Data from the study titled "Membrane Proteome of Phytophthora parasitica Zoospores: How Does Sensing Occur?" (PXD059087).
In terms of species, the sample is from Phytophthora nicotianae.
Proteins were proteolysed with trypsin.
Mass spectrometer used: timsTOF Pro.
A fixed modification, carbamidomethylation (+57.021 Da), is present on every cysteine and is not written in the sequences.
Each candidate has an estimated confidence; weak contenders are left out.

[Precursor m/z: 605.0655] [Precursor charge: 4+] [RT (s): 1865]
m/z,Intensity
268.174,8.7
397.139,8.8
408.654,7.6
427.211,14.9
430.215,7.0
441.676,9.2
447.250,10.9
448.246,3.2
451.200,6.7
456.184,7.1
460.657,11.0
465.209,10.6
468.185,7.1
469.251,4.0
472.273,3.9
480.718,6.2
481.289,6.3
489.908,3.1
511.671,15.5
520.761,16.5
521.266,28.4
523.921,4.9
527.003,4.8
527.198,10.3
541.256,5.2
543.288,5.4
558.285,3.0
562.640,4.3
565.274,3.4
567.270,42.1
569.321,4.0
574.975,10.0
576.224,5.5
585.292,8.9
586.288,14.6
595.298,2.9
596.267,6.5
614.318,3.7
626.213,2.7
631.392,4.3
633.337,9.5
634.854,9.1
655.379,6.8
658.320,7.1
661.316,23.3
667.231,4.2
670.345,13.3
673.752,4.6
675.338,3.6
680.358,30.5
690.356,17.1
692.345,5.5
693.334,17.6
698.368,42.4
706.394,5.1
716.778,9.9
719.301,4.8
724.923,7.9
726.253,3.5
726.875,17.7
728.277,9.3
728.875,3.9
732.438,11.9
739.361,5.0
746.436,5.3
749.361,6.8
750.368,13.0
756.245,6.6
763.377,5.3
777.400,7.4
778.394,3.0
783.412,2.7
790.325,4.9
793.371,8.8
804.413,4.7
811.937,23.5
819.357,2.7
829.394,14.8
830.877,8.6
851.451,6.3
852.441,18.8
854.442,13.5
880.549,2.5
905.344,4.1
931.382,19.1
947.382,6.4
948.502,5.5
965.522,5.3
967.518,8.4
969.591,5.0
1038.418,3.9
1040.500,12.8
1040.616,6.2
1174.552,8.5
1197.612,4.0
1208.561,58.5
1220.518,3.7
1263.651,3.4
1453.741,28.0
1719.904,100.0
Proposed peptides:
1. HQFATIPGLLEGLPGHGPPDHAR [90%]
PTMs: none | Formula: C109H165N33O30 | Calculated mass: 2416.2400 Da | Share of listed intensity explained: 40% | Backbone bonds with an ion: 11 of 22 | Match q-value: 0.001 | Precursor neutral mass: 2416.233 Da | Order taken from the database: H1-A4, E11-L13, P14-H16, P19-R23
Interpreted peaks:
520.761  y(10)(2+)
567.270  b(5)-H2O
585.292  b(5)
595.298  y(5)
661.316  y(13)-H2O(2+)
670.345  y(13)(2+)
675.338  y(6)-NH3
680.358  b(6)-H2O
692.345  y(6)
698.368  b(6)
726.875  y(14)(2+)
749.361  y(7)
777.400  b(7)-H2O
778.394  b(7)-NH3
783.412  y(15)(2+)
811.937  y(16)(2+)
851.451  y(17)-H2O(2+)
852.441  b(8)
854.442  b(17)-H2O(2+)
948.502  b(9)-NH3
965.522  b(9)
967.518  y(19)(2+)
1040.500  y(10)
1719.904  y(17)